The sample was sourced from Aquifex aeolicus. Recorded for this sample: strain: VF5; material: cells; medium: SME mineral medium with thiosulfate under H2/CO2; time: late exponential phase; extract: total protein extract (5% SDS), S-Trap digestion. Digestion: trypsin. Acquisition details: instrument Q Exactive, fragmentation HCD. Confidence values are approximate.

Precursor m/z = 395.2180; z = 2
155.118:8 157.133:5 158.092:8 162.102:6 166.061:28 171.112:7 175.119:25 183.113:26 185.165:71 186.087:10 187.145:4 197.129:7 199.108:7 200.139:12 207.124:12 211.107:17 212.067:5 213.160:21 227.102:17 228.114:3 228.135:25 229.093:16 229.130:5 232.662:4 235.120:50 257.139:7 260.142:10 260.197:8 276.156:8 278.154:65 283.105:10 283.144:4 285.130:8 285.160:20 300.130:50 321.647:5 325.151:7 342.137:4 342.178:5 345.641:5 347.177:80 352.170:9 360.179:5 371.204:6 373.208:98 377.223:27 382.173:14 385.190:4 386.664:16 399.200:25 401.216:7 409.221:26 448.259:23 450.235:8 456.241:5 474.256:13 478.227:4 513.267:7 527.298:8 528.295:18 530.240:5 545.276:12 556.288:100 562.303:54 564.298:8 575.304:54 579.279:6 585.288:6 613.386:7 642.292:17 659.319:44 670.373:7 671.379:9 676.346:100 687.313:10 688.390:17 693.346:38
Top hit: LNNAVMK
Certainty: 99%
Formula: C33H60N10O10S
Monoisotopic mass: 788.4215 Da
Explained intensity: 31%
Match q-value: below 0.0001
Source protein: Adenosylmethionine-8-amino-7-oxononanoate aminotransferase (bioA, O66557)
Protein positions: 70-76
Measured neutral mass: 788.421 Da
Stretches of unproven order: M6-K7
Ions assigned: {"y6": 676.346, "y2": 278.154, "y5": 562.303, "NNA internal": 300.130, "y6-NH3": 659.319, "y3": 377.223, "NNAV internal": 399.200, "b2": 228.135, "y4": 448.259, "b2-NH3": 211.107, "y5-NH3": 545.276, "a2": 200.139, "y2-H2O": 260.142, "b3-NH3": 325.151, "b3": 342.178}
Likely also present: VLTTPEK [z=2] - b2 213.160, y2 276.156, y3 373.208, y4 474.256, y5 575.304, y6 688.390